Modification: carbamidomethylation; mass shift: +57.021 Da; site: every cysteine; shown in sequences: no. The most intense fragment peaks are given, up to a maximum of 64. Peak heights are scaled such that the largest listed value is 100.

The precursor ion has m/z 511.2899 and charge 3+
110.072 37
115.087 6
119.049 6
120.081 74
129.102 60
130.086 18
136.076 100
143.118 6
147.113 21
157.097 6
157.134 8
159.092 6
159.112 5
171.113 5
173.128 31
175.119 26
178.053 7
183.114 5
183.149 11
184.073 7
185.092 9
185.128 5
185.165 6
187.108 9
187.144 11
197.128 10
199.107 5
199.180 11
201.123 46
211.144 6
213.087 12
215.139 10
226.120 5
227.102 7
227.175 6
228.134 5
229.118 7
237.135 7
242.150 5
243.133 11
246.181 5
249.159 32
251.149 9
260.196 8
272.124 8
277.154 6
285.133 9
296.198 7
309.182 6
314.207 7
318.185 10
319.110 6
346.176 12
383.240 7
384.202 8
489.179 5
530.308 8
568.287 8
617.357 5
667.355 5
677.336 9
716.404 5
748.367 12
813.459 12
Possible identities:
  LYSLLEPSVFHVK (0.99)
Calculated monoisotopic mass: 1530.8446 Da
Error: +2.1 ppm
Explained intensity: 51%
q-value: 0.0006
Interpreted peaks: 136.076 -> immonium Y, 120.081 -> immonium F, 129.102 -> y1-H2O, 110.072 -> immonium H, 249.159 -> a2, 147.113 -> y1, 130.086 -> y1-NH3, 346.176 -> b3-H2O, 813.459 -> y7, 568.287 -> internal PSVFH, 530.308 -> y4, 384.202 -> internal VFH, 383.240 -> y3, 296.198 -> internal SLL-H2O, 314.207 -> internal SLL, 277.154 -> b2, 716.404 -> y6, 667.355 -> internal PSVFHV, 246.181 -> y2

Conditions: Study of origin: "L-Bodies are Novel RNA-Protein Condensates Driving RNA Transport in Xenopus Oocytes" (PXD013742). Origin (species): Xenopus laevis. Sample conditions: material: oocyte lysate, cross-linked, size-exclusion void-volume fractions; time: stage II oocyte. Proteolysis: trypsin. The peptides were measured on Q Exactive.